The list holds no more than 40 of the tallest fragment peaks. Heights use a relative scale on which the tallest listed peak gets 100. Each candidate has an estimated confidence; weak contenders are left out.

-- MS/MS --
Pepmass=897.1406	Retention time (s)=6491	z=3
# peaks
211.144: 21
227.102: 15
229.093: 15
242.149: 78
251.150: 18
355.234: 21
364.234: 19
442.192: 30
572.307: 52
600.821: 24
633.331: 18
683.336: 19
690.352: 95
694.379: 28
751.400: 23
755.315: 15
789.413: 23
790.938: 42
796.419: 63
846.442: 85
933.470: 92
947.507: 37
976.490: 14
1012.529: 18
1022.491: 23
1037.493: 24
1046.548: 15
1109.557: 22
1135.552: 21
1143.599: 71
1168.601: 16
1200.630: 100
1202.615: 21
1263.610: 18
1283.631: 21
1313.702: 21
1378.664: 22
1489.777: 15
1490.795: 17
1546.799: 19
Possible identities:
1. IQIPESQPESPGLLGPISGVGGGGLSSR (prob. 99%)
Chemical formula: C116H193N33O40
Calculated monoisotopic mass: 2688.4083 Da
Intensity explained: 76%
Backbone bonds with an ion: 14 of 27
Source protein: WD repeat-containing protein 81 (Wdr81, A0A9J7GD94)
Location: 1573-1600
Fragment assignments: 211.14 int. IP, 227.10 int. PE, 229.09 int. GGGG, 242.15 b2, 355.23 b3, 442.19 int. PESQ, 572.31 y13(2+), 600.82 y14(2+), 633.33 y7, 690.35 y8, 789.41 y9, 790.94 y18(2+), 796.42 b7, 846.44 y10, 933.47 y11, 947.51 y21(2+), 1046.55 y12, 1109.56 b10, 1143.60 y13, 1200.63 y14, 1263.61 b12, 1313.70 y15, 1489.78 b14, 1546.80 b15

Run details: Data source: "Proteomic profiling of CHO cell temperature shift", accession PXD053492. Sample source (organism): Cricetulus griseus. Sample conditions: strain: CHO-K1 (monoclonal antibody producing); material: cells; medium: SFM-II; treatment: temperature shift to 31 °C. Proteins were digested with trypsin. Spectra were acquired by HCD fragmentation; the instrument was Orbitrap Eclipse.